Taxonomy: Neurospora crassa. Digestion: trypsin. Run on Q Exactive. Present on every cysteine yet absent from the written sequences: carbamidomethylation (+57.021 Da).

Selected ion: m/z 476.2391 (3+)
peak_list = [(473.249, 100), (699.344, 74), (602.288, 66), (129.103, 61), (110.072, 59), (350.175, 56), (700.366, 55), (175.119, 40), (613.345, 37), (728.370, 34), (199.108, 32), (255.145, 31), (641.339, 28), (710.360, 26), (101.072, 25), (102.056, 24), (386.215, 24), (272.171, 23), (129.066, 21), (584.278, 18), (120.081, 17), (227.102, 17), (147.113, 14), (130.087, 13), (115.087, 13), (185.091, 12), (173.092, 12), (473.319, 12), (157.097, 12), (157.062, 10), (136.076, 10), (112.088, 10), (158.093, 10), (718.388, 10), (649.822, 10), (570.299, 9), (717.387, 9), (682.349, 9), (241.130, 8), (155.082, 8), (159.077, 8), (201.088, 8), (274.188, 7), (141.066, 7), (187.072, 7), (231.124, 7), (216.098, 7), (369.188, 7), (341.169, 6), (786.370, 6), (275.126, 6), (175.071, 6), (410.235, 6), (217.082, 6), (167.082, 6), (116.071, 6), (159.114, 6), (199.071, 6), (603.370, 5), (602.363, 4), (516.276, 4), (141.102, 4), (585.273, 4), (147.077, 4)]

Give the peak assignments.
- y1, 175.119
- y2, 272.171
- y4, 473.249
- y5, 602.288
- y6, 699.344
- y6^2+, 350.175
- y7, 786.370
- y12^2+, 649.822
- b2, 129.066
- b4, 386.215
- b6, 570.299
- b7, 641.339
- b8, 728.370
- y1-NH3, 158.093
- y2-NH3, 255.145
- y5-H2O, 584.278
- y6-H2O^2+, 341.169
- b4-NH3, 369.188
- b8-H2O, 710.360
- a2, 101.072
- a7, 613.345
- SA-H2O internal, 141.066
- AT-H2O internal, 155.082
- PS-CO internal, 157.097
- SA internal, 159.077
- PS-H2O internal, 167.082
- AT internal, 173.092
- PS internal, 185.091
- ES-H2O internal, 199.071
- PE-CO internal, 199.108
- ES internal, 217.082
- PE internal, 227.102
- Imm-E, 102.056
- Imm-R-NH3, 112.088

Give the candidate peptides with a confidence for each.
GATRPSASPESNPR (almost certain)

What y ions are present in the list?
y1, y2, y4, y5, y6, y7 and y12.

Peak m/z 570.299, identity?
At m/z 570.299: b6, corresponding to the first 6 residues (GATRPS), charge 1+.